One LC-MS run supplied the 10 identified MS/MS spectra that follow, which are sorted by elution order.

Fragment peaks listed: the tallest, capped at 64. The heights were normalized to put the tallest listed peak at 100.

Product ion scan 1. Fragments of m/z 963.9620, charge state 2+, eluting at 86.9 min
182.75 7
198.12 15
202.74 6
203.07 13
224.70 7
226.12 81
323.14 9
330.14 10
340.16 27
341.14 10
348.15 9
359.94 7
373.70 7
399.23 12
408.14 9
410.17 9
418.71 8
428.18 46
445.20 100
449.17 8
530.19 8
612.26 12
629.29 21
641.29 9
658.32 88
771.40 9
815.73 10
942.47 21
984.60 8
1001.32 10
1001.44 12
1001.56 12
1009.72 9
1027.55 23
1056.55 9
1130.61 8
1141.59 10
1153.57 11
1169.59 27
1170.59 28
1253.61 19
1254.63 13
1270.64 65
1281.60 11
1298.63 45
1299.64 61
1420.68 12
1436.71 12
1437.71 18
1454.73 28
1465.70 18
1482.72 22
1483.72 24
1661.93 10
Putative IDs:
1. RLESGDLGNLNEPSPQNS - 90%
Molecular formula: C78H127N25O32
Theoretical neutral mass: 1925.9079 Da
Precursor error: +0.8 ppm
Intensity explained: 76%
Taxon: Chlorobaculum tepidum
Fragment annotation: 348.15 -> y3; 445.20 -> y4; 629.29 -> y6; 399.23 -> b3; 658.32 -> b6; 771.40 -> b7; 942.47 -> b9; 1169.59 -> b11; 1298.63 -> b12; 1482.72 -> b14; 203.07 -> y2-NH3; 330.14 -> y3-H2O; 428.18 -> y4-NH3; 612.26 -> y6-NH3; 641.29 -> b6-NH3; 1281.60 -> b12-NH3; 1465.70 -> b14-NH3; 1141.59 -> a11; 1270.64 -> a12; 1454.73 -> a14; 198.12 -> int. PQ-CO; 226.12 -> int. PQ; 323.14 -> int. NEP-H2O; 340.16 -> int. PQN; 341.14 -> int. NEP; 1170.59 -> b11 M+1; 1299.64 -> b12 M+1; 1483.72 -> b14 M+1

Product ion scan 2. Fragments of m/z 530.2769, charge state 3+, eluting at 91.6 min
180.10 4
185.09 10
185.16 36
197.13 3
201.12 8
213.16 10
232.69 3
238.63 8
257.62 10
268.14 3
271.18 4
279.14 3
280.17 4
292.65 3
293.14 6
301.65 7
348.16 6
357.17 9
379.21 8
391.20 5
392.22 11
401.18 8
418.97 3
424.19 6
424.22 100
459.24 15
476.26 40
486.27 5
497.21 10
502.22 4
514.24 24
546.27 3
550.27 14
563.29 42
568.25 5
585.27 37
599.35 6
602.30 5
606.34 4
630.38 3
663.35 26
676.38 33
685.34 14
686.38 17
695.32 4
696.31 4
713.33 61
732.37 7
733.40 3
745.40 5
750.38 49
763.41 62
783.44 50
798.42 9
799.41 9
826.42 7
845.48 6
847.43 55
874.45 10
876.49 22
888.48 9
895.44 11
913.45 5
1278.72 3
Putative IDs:
1. QRNDAQISLSPGFR - 99%
Molecular formula: C67H109N23O22
Theoretical neutral mass: 1587.8118 Da
Precursor error: -1.8 ppm
Intensity explained: 49%
Taxon: Chlorobaculum tepidum
Fragment annotation: 379.21 -> y3; 476.26 -> y4; 238.63 -> y4^2+; 563.29 -> y5; 676.38 -> y6; 763.41 -> y7; 876.49 -> y8; 514.24 -> b4; 257.62 -> b4^2+; 585.27 -> b5; 293.14 -> b5^2+; 713.33 -> b6; 357.17 -> b6^2+; 826.42 -> b7; 913.45 -> b8; 459.24 -> y4-NH3; 546.27 -> y5-NH3; 745.40 -> y7-H2O; 268.14 -> b2-NH3; 497.21 -> b4-NH3; 568.25 -> b5-NH3; 695.32 -> b6-H2O; 696.31 -> b6-NH3; 348.16 -> b6-H2O^2+; 895.44 -> b8-H2O; 685.34 -> a6; 798.42 -> a7; 185.09 -> int. SP; 201.12 -> int. IS
Probable second peptide in the scan: IVPSLEM(+15.99)VR (2+, m/z 530.30): 213.16 -> b2; 550.27 -> y4; 663.35 -> y5; 750.38 -> y6; 847.43 -> y7

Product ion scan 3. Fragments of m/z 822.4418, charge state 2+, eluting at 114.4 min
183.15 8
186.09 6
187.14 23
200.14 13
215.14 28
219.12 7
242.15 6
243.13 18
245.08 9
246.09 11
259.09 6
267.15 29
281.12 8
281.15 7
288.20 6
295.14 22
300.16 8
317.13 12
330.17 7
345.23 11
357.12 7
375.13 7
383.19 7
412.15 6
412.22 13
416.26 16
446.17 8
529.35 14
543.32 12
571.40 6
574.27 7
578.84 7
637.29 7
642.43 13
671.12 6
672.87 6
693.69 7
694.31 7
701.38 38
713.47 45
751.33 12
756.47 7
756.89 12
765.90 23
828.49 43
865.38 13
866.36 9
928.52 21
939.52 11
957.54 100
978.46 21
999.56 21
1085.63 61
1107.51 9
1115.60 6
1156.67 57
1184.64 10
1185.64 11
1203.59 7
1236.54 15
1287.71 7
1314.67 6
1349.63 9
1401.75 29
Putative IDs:
1. IEGGMAKEDAILAAVR - 99%
Molecular formula: C70H122N20O23S
Theoretical neutral mass: 1642.8712 Da
Precursor error: -1.3 ppm
Intensity explained: 62%
Taxon: Chlorobaculum tepidum
Fragment annotation: 345.23 -> y3; 416.26 -> y4; 529.35 -> y5; 642.43 -> y6; 713.47 -> y7; 828.49 -> y8; 957.54 -> y9; 1085.63 -> y10; 543.32 -> y10^2+; 1156.67 -> y11; 578.84 -> y11^2+; 1287.71 -> y12; 672.87 -> y13^2+; 1401.75 -> y14; 701.38 -> y14^2+; 765.90 -> y15^2+; 243.13 -> b2; 300.16 -> b3; 939.52 -> y9-H2O; 756.89 -> y15-H2O^2+; 215.14 -> a2; 200.14 -> int. AK; 242.15 -> int. AAV; 245.08 -> int. ED; 246.09 -> int. GGM; 317.13 -> int. GGMA; 375.13 -> int. EGGM
Probable second peptide in the scan: FFIEELNNSSSGSGR (2+, m/z 822.39): 295.14 -> b2; 637.29 -> y7; 751.33 -> y8; 865.38 -> y9; 978.46 -> y10; 1107.51 -> y11; 1236.54 -> y12; 1349.63 -> y13

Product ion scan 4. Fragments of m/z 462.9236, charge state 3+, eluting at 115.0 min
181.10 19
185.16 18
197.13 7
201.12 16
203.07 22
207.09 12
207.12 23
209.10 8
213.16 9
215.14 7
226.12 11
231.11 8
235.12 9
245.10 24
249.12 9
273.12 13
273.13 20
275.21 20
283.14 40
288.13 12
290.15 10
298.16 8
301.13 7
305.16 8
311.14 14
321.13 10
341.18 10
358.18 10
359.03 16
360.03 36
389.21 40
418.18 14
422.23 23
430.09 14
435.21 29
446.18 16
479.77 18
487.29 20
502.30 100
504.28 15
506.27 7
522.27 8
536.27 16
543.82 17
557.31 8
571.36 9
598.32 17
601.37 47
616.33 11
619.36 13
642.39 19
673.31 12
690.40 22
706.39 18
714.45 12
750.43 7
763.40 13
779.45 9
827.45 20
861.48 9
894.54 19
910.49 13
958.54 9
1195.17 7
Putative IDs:
1. NWKPM(+15.99)IVIVDR - 99%
Molecular formula: C63H103N17O16S
Theoretical neutral mass: 1385.7489 Da
Precursor error: +0.0 ppm
Intensity explained: 34%
Taxon: Chlorobaculum tepidum
Fragment annotation: 290.15 -> y2; 389.21 -> y3; 502.30 -> y4; 601.37 -> y5; 714.45 -> y6; 861.48 -> y7; 958.54 -> y8; 479.77 -> y8^2+; 543.82 -> y9^2+; 301.13 -> b2; 673.31 -> b5; 273.12 -> y2-NH3; 894.54 -> y8-CH4SO; 598.32 -> b10-NH3^2+; 273.13 -> a2; 358.18 -> int. PM(+15.99)I
Probable second peptide in the scan: SDIPM(+15.99)HALSMLR (3+, m/z 462.90): 203.07 -> b2; 506.27 -> y4; 619.36 -> y5; 690.40 -> y6; 827.45 -> y7

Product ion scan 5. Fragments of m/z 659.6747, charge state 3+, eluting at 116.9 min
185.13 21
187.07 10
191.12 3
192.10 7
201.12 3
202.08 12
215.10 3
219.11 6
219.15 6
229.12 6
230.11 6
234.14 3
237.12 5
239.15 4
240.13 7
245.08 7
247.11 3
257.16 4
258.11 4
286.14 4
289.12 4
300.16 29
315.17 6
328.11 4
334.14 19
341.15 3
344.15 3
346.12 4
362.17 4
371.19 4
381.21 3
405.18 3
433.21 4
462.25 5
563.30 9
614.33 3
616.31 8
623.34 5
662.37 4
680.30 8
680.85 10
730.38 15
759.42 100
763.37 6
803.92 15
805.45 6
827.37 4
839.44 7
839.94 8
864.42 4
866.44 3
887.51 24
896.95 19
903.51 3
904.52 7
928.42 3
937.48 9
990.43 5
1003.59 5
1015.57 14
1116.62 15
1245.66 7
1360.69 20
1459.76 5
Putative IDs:
1. ALDAFVDETQKPVTGMVR - 99%
Molecular formula: C86H141N23O28S
Theoretical neutral mass: 1976.0037 Da
Precursor error: -0.7 ppm
Intensity explained: 74%
Taxon: Chlorobaculum tepidum
Fragment annotation: 462.25 -> y4; 563.30 -> y5; 662.37 -> y6; 759.42 -> y7; 887.51 -> y8; 1015.57 -> y9; 1116.62 -> y10; 1245.66 -> y11; 623.34 -> y11^2+; 1360.69 -> y12; 680.85 -> y12^2+; 1459.76 -> y13; 730.38 -> y13^2+; 803.92 -> y14^2+; 839.44 -> y15^2+; 896.95 -> y16^2+; 185.13 -> b2; 300.16 -> b3; 371.19 -> b4; 257.16 -> y2-NH3; 614.33 -> y11-H2O^2+; 187.07 -> int. DA; 191.12 -> int. AF-CO; 201.12 -> int. VT; 215.10 -> int. VD; 219.11 -> int. AF; 229.12 -> int. LD; 230.11 -> int. TQ; 245.08 -> int. DE; 328.11 -> int. DET-H2O; 334.14 -> int. DAF; 344.15 -> int. VDE; 346.12 -> int. DET; 362.17 -> int. FVD; 433.21 -> int. DAFV; 839.94 -> y15^2+ M+1

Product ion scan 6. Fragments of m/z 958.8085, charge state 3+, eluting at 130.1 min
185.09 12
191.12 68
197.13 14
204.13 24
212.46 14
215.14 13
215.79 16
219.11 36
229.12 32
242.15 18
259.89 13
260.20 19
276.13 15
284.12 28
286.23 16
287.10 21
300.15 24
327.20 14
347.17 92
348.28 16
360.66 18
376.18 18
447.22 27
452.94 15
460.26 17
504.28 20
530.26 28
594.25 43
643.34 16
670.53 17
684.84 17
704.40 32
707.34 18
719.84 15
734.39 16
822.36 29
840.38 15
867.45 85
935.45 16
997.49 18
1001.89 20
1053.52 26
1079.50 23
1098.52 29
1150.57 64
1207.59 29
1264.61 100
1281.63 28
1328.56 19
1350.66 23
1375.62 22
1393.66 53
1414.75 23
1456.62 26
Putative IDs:
1. DGNITVHTGTTIASIEGGPGEYTVTIDR - 90%
Molecular formula: C122H196N34O46
Theoretical neutral mass: 2873.4043 Da
Precursor error: -0.2 ppm
Intensity explained: 40%
Taxon: Chlorobaculum tepidum
Fragment annotation: 504.28 -> y4; 704.40 -> y6; 867.45 -> y7; 1053.52 -> y9; 1150.57 -> y10; 1207.59 -> y11; 1264.61 -> y12; 1393.66 -> y13; 287.10 -> b3; 1281.63 -> b13; 684.84 -> b14^2+; 1350.66 -> b27^2+; 1375.62 -> y13-H2O; 1079.50 -> b11-H2O; 284.12 -> int. PGE; 300.15 -> int. IEG
Probable second peptide in the scan: AFQIQDDYLDIM(+15.99)AGDGK (2+, m/z 958.44): 204.13 -> y2; 219.11 -> b2; 347.17 -> b3; 376.18 -> y4; 447.22 -> y5; 460.26 -> b4; 594.25 -> y6; 707.34 -> y7; 822.36 -> y8; 935.45 -> y9; 1328.56 -> y12; 1456.62 -> y13

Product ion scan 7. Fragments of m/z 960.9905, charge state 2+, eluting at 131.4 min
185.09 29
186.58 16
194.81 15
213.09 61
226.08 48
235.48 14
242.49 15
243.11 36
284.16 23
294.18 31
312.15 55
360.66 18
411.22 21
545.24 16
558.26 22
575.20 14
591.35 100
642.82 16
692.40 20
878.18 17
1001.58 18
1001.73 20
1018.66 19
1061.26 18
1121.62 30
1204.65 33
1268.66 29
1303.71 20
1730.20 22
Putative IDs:
1. NQPDVVM(+15.99)TTNITPSIFK - 90%
Molecular formula: C84H137N21O28S
Theoretical neutral mass: 1919.9663 Da
Precursor error: +0.1 ppm
Intensity explained: 53%
Taxon: Chlorobaculum tepidum
Fragment annotation: 294.18 -> y2; 591.35 -> y5; 692.40 -> y6; 1121.62 -> y10; 1268.66 -> y11; 243.11 -> b2; 1204.65 -> y11-CH4SO; 226.08 -> b2-NH3; 312.15 -> int. PDV; 411.22 -> int. PDVV; 558.26 -> int. PDVVM(+15.99)

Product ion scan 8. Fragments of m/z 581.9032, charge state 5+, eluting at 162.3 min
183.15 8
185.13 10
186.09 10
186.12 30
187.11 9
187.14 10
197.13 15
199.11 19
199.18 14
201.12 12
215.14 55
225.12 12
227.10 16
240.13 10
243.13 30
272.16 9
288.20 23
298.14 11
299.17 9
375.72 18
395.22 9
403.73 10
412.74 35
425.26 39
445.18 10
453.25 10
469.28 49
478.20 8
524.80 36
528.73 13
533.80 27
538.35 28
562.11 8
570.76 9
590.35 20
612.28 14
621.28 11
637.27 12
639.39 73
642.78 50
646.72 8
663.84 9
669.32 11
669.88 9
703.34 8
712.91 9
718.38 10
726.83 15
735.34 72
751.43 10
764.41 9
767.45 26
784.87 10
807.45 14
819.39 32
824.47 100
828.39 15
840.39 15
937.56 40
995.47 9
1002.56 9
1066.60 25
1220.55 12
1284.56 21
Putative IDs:
1. GKPEAM(+15.99)PEHFTIDVSALELGQTLHIR - 99%
Molecular formula: C128H205N35O40S
Theoretical neutral mass: 2904.4804 Da
Precursor error: -0.3 ppm
Intensity explained: 77%
Taxon: Chlorobaculum tepidum
Fragment annotation: 288.20 -> y2; 425.26 -> y3; 538.35 -> y4; 639.39 -> y5; 767.45 -> y6; 824.47 -> y7; 412.74 -> y7^2+; 937.56 -> y8; 469.28 -> y8^2+; 1066.60 -> y9; 533.80 -> y9^2+; 590.35 -> y10^2+; 186.12 -> b2; 570.76 -> b10^2+; 621.28 -> b11^2+; 735.34 -> b13^2+; 784.87 -> b14^2+; 828.39 -> b15^2+; 375.72 -> y6-NH3^2+; 807.45 -> y7-NH3; 403.73 -> y7-H2O^2+; 524.80 -> y9-H2O^2+; 612.28 -> b6-H2O; 726.83 -> b13-NH3^2+; 819.39 -> b15-H2O^2+; 185.13 -> int. AL; 186.09 -> int. GQ; 187.11 -> int. VS; 187.14 -> int. TI-CO; 197.13 -> int. TI-H2O; 199.11 -> int. PE-CO; 215.14 -> int. TI; 225.12 -> int. LE-H2O; 227.10 -> int. PE; 243.13 -> int. LE; 272.16 -> int. SAL; 298.14 -> int. PEA; 299.17 -> int. LGQ; 445.18 -> int. PEAM(+15.99)

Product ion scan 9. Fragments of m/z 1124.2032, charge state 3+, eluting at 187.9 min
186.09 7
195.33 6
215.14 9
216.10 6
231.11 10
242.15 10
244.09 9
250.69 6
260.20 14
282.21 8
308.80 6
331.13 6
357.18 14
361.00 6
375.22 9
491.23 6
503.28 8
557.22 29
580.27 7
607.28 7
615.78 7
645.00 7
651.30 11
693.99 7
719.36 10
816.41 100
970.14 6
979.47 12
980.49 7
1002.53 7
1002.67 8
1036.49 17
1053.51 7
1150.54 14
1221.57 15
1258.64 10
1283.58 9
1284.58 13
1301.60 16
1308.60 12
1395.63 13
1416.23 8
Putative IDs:
1. ANTNDSLNTDLAAIFTAIESSANGYPSEQDIK - 90%
Molecular formula: C143H224N38O56
Theoretical neutral mass: 3369.5848 Da
Precursor error: +0.9 ppm
Intensity explained: 67%
Taxon: Chlorobaculum tepidum
Fragment annotation: 260.20 -> y2; 375.22 -> y3; 503.28 -> y4; 719.36 -> y6; 816.41 -> y7; 979.47 -> y8; 1036.49 -> y9; 1150.54 -> y10; 1221.57 -> y11; 1308.60 -> y12; 1395.63 -> y13; 186.09 -> b2; 1301.60 -> b13; 1283.58 -> b13-H2O; 1284.58 -> b13-NH3; 216.10 -> int. NT; 244.09 -> int. QD; 331.13 -> int. TND; 357.18 -> int. QDI; 557.22 -> int. PSEQD

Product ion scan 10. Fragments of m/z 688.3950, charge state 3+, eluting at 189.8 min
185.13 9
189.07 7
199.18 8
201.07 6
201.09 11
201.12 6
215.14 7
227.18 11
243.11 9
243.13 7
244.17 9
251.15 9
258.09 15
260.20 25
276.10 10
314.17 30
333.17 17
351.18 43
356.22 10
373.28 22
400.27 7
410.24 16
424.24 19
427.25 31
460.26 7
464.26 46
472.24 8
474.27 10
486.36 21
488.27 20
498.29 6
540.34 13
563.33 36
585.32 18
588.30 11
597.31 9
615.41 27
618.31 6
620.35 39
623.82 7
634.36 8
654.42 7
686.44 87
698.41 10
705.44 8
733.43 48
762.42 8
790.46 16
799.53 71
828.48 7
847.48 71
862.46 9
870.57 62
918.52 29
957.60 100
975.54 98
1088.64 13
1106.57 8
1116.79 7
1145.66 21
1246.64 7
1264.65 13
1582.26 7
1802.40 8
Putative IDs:
1. NVHIVGIGGAGMSAIAELLLK - 99%
Molecular formula: C92H159N25O26S
Theoretical neutral mass: 2062.1609 Da
Precursor error: +1.1 ppm
Intensity explained: 87%
Taxon: Chlorobaculum tepidum
Fragment annotation: 260.20 -> y2; 373.28 -> y3; 486.36 -> y4; 615.41 -> y5; 686.44 -> y6; 799.53 -> y7; 400.27 -> y7^2+; 870.57 -> y8; 957.60 -> y9; 1088.64 -> y10; 1145.66 -> y11; 351.18 -> b3; 464.26 -> b4; 563.33 -> b5; 620.35 -> b6; 733.43 -> b7; 790.46 -> b8; 847.48 -> b9; 424.24 -> b9^2+; 918.52 -> b10; 975.54 -> b11; 488.27 -> b11^2+; 1106.57 -> b12; 597.31 -> b13^2+; 1264.65 -> b14; 333.17 -> b3-H2O; 588.30 -> b13-H2O^2+; 1246.64 -> b14-H2O; 623.82 -> b14-H2O^2+; 705.44 -> a7; 185.13 -> int. AI; 189.07 -> int. GM; 199.18 -> int. LL-CO; 201.09 -> int. AE; 215.14 -> int. EL-CO; 227.18 -> int. LL; 243.11 -> int. GGAG; 243.13 -> int. EL; 251.15 -> int. HI; 258.09 -> int. GMS-H2O; 276.10 -> int. GMS; 314.17 -> int. IAE; 356.22 -> int. ELL; 427.25 -> int. IAEL

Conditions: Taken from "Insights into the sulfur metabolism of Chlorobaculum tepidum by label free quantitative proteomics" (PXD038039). This one is from Chlorobaculum tepidum TLS. The digestion used trypsin. Fragmented using HCD.